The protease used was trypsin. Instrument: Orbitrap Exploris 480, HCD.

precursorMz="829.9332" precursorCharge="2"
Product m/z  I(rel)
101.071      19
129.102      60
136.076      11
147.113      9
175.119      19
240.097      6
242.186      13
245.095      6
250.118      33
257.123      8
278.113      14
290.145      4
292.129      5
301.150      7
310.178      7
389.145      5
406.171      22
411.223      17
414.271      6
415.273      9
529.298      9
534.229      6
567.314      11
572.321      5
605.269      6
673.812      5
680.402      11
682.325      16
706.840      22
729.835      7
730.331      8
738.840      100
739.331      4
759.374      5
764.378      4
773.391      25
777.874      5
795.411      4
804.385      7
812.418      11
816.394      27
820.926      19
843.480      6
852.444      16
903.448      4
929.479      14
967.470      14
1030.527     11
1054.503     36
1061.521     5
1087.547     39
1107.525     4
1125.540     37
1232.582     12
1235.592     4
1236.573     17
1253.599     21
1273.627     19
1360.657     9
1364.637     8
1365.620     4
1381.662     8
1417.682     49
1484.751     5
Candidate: LKGSWGTLGNQNLDR (very strong)
Elemental formula: C71H115N23O23; Calculated monoisotopic mass: 1657.8536 Da; Matched intensity: 30%; Bonds covered: 11 of 14; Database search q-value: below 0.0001; Order taken from the database: N10-L13
Matched peaks:
y1	175.119
y2	290.145
y6	759.374
y7	816.394
y8	929.479
y9	1030.527
y10	1087.547
y11	1273.627
y12	1360.657
y13	1417.682
y14^2	773.391
b2	242.186
b5	572.321
b14	1484.751
y14-H2O^2	764.378
precursor-H2O^2	820.926
Q immonium	101.071
Another precursor seems to contribute: NYQQASDGDLGVTYK (2+), giving y1 147.113, b2 278.113, y2 310.178, b3 406.171, y3 411.223, b4 534.229, y5 567.314, b5 605.269, y6 680.402, y8 852.444, y9 967.470, y10 1054.503, y11 1125.540, y12 1253.599, y13 1381.662